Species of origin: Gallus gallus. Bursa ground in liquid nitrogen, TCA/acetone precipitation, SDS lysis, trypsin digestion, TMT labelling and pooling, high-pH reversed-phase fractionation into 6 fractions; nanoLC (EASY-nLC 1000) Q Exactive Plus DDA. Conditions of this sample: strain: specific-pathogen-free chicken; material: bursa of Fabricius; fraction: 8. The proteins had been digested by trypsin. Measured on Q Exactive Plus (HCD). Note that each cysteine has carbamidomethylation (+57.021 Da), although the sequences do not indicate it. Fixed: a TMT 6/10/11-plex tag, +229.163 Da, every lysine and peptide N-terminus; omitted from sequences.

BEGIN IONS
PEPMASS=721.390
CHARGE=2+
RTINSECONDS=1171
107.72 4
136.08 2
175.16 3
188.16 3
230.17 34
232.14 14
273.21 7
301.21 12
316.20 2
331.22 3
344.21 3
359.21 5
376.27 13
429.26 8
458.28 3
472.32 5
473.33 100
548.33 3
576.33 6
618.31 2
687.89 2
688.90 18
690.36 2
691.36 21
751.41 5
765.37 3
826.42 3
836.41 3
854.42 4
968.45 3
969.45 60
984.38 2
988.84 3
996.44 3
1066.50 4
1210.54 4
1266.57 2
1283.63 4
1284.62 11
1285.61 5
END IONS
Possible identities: {"AQFDYDPK": 0.99}
Matched intensity: 71%
Cleavages seen: 7 of 7
From protein: 55 kDa erythrocyte membrane protein (MPP1, Q5ZJ00)
Location: 167-174
Annotated peaks: 136.08 -> imm(Y), 230.17 -> cleaved tag, 273.21 -> a1+, 301.21 -> b1+, 376.27 -> y1+, 429.26 -> b2+, 473.33 -> y2+, 548.33 -> a3+, 576.33 -> b3+, 691.36 -> b4+, 751.41 -> y4+, 836.41 -> b5-H2O+, 854.42 -> b5+, 969.45 -> b6+, 1066.50 -> b7+
Looks chimeric with: EVCFACVDGR [z=2] - 232.14 -> y2+, 458.28 -> b2+, 618.31 -> b3+, 765.37 -> b4+, 996.44 -> b6+, 1210.54 -> b8+